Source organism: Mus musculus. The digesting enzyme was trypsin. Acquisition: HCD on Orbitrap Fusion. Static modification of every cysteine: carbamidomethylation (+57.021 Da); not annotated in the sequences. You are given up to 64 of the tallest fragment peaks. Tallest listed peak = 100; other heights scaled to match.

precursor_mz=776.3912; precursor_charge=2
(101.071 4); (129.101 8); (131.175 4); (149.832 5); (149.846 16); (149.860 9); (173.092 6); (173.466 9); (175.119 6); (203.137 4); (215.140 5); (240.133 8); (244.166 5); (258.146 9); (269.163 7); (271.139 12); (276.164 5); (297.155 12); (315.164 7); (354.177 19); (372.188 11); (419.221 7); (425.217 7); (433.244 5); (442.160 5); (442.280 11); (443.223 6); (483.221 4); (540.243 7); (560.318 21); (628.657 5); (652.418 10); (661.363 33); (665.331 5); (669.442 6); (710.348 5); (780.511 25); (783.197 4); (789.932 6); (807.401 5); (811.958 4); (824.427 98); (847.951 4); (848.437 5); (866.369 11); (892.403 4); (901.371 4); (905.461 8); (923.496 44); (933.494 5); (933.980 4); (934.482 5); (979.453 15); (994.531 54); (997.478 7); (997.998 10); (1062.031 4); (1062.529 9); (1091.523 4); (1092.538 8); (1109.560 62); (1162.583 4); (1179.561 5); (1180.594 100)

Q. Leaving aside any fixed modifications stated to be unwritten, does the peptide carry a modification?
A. Yes, it bears a diglycine remnant of ubiquitin on K2.

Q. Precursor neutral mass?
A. Take the m/z, subtract 1.00728, multiply what remains by 2, and you get 1550.768 Da.

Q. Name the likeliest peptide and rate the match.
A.
  EK[GG]ADAVYTGLNTR | very strong, 99%

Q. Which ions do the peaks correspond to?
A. y(1) at 175.119; y(2) at 276.164; y(5) at 560.318; y(6) at 661.363; y(7) at 824.427; y(8) at 923.496; y(9) at 994.531; y(10) at 1109.560; y(11) at 1180.594; b(2) at 372.188; b(3) at 443.223; b(10) at 1162.583; y(7)-NH3 at 807.401; y(10)-NH3 at 1092.538; b(2)-H2O at 354.177; b(3)-H2O at 425.217; b(4)-H2O at 540.243; b(6)-H2O at 710.348

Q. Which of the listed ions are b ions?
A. b2, b3 and b10.

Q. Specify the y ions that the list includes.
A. y1, y2, y5, y6, y7, y8, y9, y10 and y11.